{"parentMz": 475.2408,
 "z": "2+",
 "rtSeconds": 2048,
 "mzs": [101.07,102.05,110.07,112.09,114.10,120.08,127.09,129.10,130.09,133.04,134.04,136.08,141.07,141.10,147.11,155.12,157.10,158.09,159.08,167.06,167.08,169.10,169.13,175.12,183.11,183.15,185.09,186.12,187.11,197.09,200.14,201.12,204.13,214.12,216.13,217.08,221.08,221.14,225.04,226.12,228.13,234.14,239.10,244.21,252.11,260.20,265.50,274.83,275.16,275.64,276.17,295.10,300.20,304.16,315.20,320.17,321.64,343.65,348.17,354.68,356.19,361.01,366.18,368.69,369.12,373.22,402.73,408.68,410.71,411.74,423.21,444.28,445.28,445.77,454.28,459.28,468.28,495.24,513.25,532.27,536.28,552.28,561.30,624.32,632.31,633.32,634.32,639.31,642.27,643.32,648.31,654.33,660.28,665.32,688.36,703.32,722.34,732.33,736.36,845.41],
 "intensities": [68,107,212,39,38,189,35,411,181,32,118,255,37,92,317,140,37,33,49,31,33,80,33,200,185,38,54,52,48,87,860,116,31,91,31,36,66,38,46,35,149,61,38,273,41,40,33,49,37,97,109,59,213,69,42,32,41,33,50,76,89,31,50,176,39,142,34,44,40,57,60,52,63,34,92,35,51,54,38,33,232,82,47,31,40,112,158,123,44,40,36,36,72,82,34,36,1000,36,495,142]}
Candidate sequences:
#1 NIGEYPTR - 99%
Elemental formula: C41H64N12O14; Bonds covered: 6 of 7; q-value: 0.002; Measured neutral mass: 948.467 Da; Stretches of unproven order: N1-I2
Assigned peaks:
ion	m/z
immonium E	102.05
immonium R-NH3	112.09
immonium Y	136.08
y1-NH3	158.09
y1	175.12
a2	200.14
b2	228.13
y2	276.17
y3-NH3	356.19
y3	373.22
y4	536.28
y5	665.32
y6	722.34

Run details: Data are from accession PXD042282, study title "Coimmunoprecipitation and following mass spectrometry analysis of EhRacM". organism=Entamoeba histolytica HM-1:IMSS. Sample conditions: strain: HM-1:IMSS; material: trophozoites; genotype: HA-EhRacM overexpression; treatment: DSP crosslinking; medium: BIS medium; extract: anti-HA co-immunoprecipitation eluate. The protein sample was treated with trypsin for digestion. MS/MS acquired on Orbitrap Fusion Lumos.